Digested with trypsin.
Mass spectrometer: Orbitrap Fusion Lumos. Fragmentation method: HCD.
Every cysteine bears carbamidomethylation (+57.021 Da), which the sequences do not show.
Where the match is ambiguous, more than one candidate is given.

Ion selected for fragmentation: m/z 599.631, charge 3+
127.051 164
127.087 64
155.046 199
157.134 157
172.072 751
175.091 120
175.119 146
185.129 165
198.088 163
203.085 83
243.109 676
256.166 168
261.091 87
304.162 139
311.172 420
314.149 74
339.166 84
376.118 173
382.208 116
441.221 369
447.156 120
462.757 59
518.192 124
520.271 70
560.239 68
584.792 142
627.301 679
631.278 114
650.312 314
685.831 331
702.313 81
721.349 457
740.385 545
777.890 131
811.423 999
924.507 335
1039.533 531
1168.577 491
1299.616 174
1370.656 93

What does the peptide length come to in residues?
A total of 16 residues.

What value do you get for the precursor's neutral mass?
Neutral mass = 3 × (m/z − 1.00728) = 1795.871 Da.

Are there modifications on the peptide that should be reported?
No, there is none to report.

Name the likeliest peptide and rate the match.
GNALAAMEDIALWHER [0.99]

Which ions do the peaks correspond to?
- b2-NH3, 155.046
- internal-AL-CO, 157.134
- b2, 172.072
- internal-AM-CO, 175.091
- y1, 175.119
- internal-AL, 185.129
- internal-AM, 203.085
- b3, 243.109
- internal-ALA, 256.166
- internal-ME, 261.091
- y2, 304.162
- b4-NH3, 339.166
- internal-MED, 376.118
- y3, 441.221
- internal-AMED, 447.156
- y7++, 462.757
- y8++, 520.271
- y9++, 584.792
- y4, 627.301
- y10++, 650.312
- y11++, 685.831
- y12++, 721.349
- y5, 740.385
- y13++, 777.890
- y6, 811.423
- y7, 924.507
- y8, 1039.533
- y9, 1168.577
- y10, 1299.616
- y11, 1370.656